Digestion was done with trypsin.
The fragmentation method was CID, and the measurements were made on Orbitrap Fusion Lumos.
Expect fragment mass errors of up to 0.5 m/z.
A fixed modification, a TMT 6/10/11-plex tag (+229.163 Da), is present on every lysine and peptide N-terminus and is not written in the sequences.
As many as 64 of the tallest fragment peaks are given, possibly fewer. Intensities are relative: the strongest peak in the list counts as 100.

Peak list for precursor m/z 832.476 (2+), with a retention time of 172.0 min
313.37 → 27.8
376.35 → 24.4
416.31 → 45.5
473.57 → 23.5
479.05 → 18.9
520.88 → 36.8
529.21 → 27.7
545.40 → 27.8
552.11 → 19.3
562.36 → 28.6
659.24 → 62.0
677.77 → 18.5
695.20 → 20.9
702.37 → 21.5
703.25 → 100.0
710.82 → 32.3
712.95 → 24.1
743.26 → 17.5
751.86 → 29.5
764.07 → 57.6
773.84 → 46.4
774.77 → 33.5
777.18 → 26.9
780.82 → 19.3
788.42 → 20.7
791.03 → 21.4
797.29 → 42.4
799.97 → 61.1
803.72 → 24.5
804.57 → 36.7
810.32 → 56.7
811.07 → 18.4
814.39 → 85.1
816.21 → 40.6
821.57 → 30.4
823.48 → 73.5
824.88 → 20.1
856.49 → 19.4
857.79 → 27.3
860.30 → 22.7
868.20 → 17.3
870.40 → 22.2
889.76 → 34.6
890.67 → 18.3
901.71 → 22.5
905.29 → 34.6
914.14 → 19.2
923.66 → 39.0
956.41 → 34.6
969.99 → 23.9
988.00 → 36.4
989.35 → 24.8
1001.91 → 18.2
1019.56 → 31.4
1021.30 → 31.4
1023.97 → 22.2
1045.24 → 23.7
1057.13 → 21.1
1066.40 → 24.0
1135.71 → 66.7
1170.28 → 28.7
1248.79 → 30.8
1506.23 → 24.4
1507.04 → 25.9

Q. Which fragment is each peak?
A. 376.35 y1+, 562.36 y2+, 1135.71 y8+, 1248.79 y9+, 416.31 b1+, 545.40 y2-NH3+, 823.48 precursor-H2O++

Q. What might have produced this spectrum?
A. WLGGMLTNWK
P(correct): 99%
Alternative assignments: none in contention

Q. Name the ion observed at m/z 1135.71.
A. The peak at m/z 1135.71 is y8+: the last 8 residues (GGMLTNWK), charge 1+.

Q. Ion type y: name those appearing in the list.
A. y1, y2, y8 and y9.